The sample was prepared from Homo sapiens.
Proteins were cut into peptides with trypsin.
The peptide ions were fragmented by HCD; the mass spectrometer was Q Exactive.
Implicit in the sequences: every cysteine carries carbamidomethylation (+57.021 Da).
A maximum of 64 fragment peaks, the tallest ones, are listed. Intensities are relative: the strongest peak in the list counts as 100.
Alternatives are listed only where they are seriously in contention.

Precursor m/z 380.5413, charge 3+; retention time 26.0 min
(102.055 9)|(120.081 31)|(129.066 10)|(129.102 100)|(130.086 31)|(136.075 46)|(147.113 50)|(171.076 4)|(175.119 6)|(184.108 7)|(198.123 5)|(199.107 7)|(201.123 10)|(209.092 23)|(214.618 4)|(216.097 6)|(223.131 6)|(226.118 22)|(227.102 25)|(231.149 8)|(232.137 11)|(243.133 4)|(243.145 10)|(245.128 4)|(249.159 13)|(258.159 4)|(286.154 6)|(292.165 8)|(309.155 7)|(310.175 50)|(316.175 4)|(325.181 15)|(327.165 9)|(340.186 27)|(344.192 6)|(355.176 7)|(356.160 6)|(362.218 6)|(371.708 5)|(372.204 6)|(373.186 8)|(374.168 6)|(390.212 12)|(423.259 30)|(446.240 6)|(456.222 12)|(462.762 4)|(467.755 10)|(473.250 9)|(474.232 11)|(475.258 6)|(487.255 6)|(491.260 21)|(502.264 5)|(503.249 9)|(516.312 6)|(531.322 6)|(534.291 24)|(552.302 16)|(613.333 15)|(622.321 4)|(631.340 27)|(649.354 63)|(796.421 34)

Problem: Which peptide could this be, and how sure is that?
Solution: TNKFPELYK 99%

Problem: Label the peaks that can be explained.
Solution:
129.102	y1-H2O
649.354	y5
310.175	y2
147.113	y1
136.075	imm. Y
796.421	y6
120.081	imm. F
130.086	y1-NH3
423.259	y3
340.186	PEL internal
631.340	y5-H2O
227.102	PE internal
534.291	y4-H2O
209.092	PE-H2O internal
491.260	b4
552.302	y4
325.181	y5++
390.212	NKF internal
474.232	b4-NH3
243.145	NK internal
473.250	b4-H2O
503.249	PELY internal
327.165	b3-NH3
102.055	imm. E
292.165	y2-H2O
199.107	PE-CO internal
216.097	b2
344.192	b3
374.168	FPE internal
487.255	FPEL internal
356.160	FPE-H2O internal
502.264	KFPE internal
243.133	EL internal
462.762	y7++
316.175	y5-H2O++
245.128	FP internal

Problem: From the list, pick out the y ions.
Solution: y1, y2, y3, y4, y5, y6 and y7.

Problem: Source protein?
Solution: ABC-type organic anion transporter ABCA8 (ABCA8, O94911), residues 755 to 763.

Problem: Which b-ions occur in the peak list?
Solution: b2, b3 and b4.